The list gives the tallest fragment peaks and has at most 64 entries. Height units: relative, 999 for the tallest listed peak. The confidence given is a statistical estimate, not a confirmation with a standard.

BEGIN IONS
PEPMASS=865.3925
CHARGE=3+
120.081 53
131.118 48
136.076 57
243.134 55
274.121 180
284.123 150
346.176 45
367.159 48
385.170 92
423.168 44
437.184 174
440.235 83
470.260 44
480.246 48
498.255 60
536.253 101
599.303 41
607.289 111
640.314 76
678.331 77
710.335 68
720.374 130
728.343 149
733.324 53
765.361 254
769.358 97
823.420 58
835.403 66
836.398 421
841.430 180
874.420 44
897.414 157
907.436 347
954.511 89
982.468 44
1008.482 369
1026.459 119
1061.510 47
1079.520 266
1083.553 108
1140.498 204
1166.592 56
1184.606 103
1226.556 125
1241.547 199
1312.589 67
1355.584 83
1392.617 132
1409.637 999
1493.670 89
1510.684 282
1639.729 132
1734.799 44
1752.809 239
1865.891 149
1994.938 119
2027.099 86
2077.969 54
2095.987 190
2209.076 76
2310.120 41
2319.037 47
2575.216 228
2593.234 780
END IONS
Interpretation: LC(+57.02)YVALDFEQEM(+15.99)ATAASSSS(+27.99)LEK
Chance of being right: 30%
Also possible: LC(+57.02)YVALDFEQEM(+15.99)ATAASSS(+27.99)SLEK (30%); LC(+57.02)YVALDFEQEM(+15.99)ATAASS(+27.99)SSLEK (30%); none of these (10%)
Neutral mass: 2593.156 Da
Peak assignments for the leading candidate:
120.081  F immonium
136.076  Y immonium
274.121  b2
423.168  int(C(+57.02)YV)
437.184  b3
536.253  b4
607.289  b5
678.331  y6
720.374  b6
733.324  y14-H2O++
765.361  y7
835.403  b7
836.398  y8
907.436  y9
982.468  b8
1008.482  y10
1061.510  y11-H2O
1079.520  y11
1226.556  y12

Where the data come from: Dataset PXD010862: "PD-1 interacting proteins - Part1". Sample from Mus musculus. Experimental condition: material: CD4+ effector T cells; extract: Strep-Tactin affinity purification of PD-1 complexes. The digest was prepared with trypsin. Acquisition instrument: Orbitrap Fusion Lumos. Processing: isotope clusters collapsed and converted to charge 1; other peaks left as measured.